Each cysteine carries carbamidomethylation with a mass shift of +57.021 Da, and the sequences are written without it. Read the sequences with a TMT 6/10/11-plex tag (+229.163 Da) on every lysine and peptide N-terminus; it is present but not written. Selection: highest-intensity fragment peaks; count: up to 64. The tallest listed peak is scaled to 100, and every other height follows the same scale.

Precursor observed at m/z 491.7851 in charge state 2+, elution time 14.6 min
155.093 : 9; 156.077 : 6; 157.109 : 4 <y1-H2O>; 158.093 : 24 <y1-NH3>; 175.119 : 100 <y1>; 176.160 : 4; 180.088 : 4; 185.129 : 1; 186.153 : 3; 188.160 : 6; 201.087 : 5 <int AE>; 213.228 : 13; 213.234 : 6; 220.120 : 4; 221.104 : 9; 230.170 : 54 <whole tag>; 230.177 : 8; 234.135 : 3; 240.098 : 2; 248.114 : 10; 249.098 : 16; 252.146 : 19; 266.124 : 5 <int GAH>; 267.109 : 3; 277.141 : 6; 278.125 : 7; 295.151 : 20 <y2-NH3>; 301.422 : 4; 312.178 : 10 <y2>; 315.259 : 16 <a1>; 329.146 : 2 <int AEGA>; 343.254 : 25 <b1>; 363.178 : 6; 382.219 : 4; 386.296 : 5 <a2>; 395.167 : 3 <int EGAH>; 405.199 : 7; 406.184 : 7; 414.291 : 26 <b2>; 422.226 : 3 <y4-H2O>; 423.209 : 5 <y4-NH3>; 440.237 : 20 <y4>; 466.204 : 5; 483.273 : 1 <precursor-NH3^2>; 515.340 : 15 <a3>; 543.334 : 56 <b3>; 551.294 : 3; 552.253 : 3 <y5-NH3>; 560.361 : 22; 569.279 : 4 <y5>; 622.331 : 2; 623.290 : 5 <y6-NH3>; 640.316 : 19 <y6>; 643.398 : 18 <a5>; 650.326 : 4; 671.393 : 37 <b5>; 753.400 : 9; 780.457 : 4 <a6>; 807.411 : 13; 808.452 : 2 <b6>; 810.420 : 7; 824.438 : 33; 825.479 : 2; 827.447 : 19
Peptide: LAEGAHR, probability 70%; LEAGAHR, probability 5%
The peaks leave doubt about the order of one residue pair.

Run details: The sample under study is from Mus musculus. Conditions of this sample: run type: fraction series; material: hippocampus; time: 12 months of age; extract: RIPA-insoluble fraction (8 M urea, 2% SDS); tmt mix: wild type and N40K transgenic; fraction: 34. Digested with trypsin. Instrument: Q Exactive HF; fragmentation: HCD.